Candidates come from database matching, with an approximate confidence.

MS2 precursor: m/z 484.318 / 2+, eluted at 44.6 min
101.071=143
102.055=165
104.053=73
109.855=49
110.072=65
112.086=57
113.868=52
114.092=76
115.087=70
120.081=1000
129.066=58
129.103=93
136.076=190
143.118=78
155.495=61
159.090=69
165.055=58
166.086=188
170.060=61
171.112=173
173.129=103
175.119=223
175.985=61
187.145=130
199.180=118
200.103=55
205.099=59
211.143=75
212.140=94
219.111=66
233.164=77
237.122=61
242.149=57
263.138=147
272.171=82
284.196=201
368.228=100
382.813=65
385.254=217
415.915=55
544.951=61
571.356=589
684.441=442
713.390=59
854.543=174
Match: LGIISVPLR (0.99)
Calculated mass: 966.6226 Da
Backbone bonds with an ion: 6 of 8
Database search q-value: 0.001
Order not fixed by the main ion series: S5-V6, P7-L8
Ions assigned: {"175.119": "y1", "385.254": "y3", "571.356": "y5", "684.441": "y6", "854.543": "y8", "171.112": "b2", "284.196": "b3", "368.228": "y3-NH3", "143.118": "a2", "112.086": "imm(R-NH3)"}

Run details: The proteins were cleaved with trypsin. Fragmentation by HCD; spectra measured on Q Exactive HF.